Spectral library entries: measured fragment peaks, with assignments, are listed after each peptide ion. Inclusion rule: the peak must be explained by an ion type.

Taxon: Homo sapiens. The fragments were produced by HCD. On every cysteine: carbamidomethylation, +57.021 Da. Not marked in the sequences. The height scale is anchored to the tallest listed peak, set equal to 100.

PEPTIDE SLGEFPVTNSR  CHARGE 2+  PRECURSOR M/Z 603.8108
* 673.365/100 y6
* 1006.498/46 y9
* 173.129/45 a2
* 820.434/40 y7
* 201.124/20 b2
* 337.186/12 y6^2
* 258.146/10 b3
* 187.072/10 internal GE
* 387.188/9 b4
* 120.081/8 Imm-F
* 477.244/8 y4
* 334.141/7 internal GEF
* 949.482/5 y8
* 576.315/5 y5
* 410.722/5 y7^2
* 656.340/4 y6-NH3
* 369.179/4 b4-H2O
* 277.120/4 internal EF
* 175.120/4 y1
* 376.196/2 y3
* 171.113/2 internal LG
* 159.077/2 internal GE-CO
* 516.249/2 b5-H2O
* 300.156/2 internal LGE
Conf.: 0.99